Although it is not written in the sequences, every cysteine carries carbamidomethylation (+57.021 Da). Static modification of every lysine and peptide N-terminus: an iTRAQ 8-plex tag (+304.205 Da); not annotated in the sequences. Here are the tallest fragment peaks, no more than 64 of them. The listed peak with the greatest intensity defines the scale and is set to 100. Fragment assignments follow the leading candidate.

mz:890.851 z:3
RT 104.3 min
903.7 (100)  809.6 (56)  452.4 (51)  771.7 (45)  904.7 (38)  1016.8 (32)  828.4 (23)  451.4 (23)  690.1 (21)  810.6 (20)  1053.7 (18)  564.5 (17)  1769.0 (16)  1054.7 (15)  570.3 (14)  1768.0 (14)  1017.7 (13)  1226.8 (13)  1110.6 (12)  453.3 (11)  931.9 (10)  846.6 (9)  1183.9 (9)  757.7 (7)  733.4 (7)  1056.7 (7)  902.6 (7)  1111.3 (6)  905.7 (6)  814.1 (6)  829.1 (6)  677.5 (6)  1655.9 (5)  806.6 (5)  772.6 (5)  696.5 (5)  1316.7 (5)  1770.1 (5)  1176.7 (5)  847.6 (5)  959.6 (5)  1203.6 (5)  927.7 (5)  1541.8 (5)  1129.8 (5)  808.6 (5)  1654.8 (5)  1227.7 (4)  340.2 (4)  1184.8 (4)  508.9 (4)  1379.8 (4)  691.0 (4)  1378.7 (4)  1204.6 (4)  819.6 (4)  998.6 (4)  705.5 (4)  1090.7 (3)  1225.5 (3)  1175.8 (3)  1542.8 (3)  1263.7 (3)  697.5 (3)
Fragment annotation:
451.4: y1 +K
564.5: y2 +L
677.5: y3 +L
806.6: y4 +E
903.7: y5 +P
1016.8: y6 +L
508.9: y6(2+)
1129.8: y7 +I
931.9: y13(2+)
452.4: b1 +F
696.5: b3 +PF
1053.7: b6 +IPM[+15.9949]
1263.7: b8 +PL
1378.7: b9 +D
690.1: b9(2+)
1541.8: b10 +Y
771.7: b10(2+)
1654.8: b11 +I
828.4: b11(2+)
1768.0: b12 +L
809.6: b4 or y11(2+)
1110.6: y16(2+) or b16(2+)
453.3: b1 13C
697.5: b3 13C
904.7: y5 13C
1017.7: y6 13C
1379.8: b9 13C
1542.8: b10 13C
1655.9: b11 13C
1769.0: b12 13C
Proposed peptide: FPFIPM[+15.9949]PLDYILPELLK
Estimated probability: 0.99
Other possibilities: -
PTMs: oxidation on M6
Chemical formula: C117[13C]14H204N24[15N]2O30S
Calculated monoisotopic mass: 2669.5368 Da
Explained intensity: 72%
Bond coverage: 13 of 16
Protein match: Branched-chain alpha-ketoacid dehydrogenase kinase (Bckdk, Q00972)
Residues: 262-278
Order taken from the database: P2-F3, P5-M6, P7-L8

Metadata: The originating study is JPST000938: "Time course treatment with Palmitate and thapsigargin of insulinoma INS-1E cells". The sample comes from Rattus rattus. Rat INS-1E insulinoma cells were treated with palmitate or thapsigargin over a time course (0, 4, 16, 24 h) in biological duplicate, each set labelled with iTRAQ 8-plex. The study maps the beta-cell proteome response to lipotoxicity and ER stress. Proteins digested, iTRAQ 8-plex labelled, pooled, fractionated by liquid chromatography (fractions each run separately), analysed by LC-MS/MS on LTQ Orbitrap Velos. Conditions of this sample: material: INS-1E insulinoma cells; strain: INS-1E. Proteins were subjected to digestion with trypsin. Setup: LTQ Orbitrap Velos, CID. Fragment m/z values are accurate only to about 0.5.